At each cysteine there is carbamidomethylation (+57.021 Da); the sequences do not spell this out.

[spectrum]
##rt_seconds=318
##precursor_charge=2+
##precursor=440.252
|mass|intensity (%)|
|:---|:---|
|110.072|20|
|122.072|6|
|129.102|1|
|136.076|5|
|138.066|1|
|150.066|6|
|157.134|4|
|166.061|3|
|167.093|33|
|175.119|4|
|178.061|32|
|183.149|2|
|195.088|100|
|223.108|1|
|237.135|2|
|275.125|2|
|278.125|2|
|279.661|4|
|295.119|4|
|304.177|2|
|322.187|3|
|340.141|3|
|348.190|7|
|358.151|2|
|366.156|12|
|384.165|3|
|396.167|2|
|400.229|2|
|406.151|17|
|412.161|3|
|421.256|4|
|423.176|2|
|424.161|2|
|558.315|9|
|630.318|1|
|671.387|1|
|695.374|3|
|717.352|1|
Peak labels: 175.119 = y1 +R, 421.256 = y3 +VF, 695.374 = y5 +HH, 348.190 = y5++, 322.187 = b3 +AIH, 558.315 = b5 +HV, 279.661 = b5++, 304.177 = b3-H2O, 157.134 = a2, 110.072 = imm H
Candidates:
1) AIHHVFR	confident
Modified residues: none
Theoretical neutral mass: 878.4875 Da
Intensity explained: 20%
Backbone bonds with an ion: 5 of 6
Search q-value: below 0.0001
Precursor neutral mass: 878.489 Da
Order taken from the database: A1-I2

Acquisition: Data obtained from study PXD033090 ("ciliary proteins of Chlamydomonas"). Taxonomy: Chlamydomonas reinhardtii. Sample conditions: strain: 21gr (CC-1690, mt+); genotype: wild type; material: cilia. The digest was prepared with trypsin. Mass spectrometer: Q Exactive HF. Fragmentation method: HCD.